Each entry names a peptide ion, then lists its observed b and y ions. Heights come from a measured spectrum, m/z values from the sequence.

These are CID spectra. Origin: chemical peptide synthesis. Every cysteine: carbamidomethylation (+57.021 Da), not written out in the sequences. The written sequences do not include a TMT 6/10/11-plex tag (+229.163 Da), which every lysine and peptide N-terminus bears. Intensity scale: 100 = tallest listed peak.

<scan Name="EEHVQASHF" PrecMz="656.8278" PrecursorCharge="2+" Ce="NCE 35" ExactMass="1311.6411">
<masses>231.111 303.145 344.674 359.213 362.695 390.177 413.204 426.724 461.214 462.243 477.725 488.255 505.759 574.288 589.273 625.314 688.341 724.383 825.400 852.441 923.478 954.443 1010.510</masses>
<heights>3 29 3 7 3 15 4 24 19 28 3 18 22 100 16 79 12 35 9 40 46 6 53</heights>
<assignment>"y4 2+" "y2" "y6 2+" "b1" "b4 2+" "y3" "y7 2+" "b5 2+" "y4" "b6 2+" "y8 2+" "b2" "b7 2+" "b8 2+" "y5" "b3" "y6" "b4" "y7" "b5" "b6" "y8" "b7"</assignment>
</scan>

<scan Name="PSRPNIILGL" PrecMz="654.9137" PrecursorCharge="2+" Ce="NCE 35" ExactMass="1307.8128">
<masses>302.207 391.230 414.255 448.290 504.314 528.376 560.856 570.356 589.366 739.471 781.452 894.536 895.572 1007.620 1120.704 1177.725</masses>
<heights>2 5 1 17 71 4 100 6 43 2 1 7 4 18 4 1</heights>
<assignment>"y3" "b5 2+" "b2" "y8 2+" "b7 2+" "y5" "b8 2+" "b3" "b9 2+" "y7" "b5" "b6" "y8" "b7" "b8" "b9"</assignment>
</scan>

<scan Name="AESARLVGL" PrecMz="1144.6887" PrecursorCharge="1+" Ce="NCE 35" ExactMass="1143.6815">
<masses>430.250 517.282 557.377 588.319 628.414 715.446 744.420 844.489 857.504 956.573 1013.594</masses>
<heights>13 9 9 10 8 100 40 5 13 14 44</heights>
<assignment>"b2" "b3" "y5" "b4" "y6" "y7" "b5" "y8" "b6" "b7" "b8"</assignment>
</scan>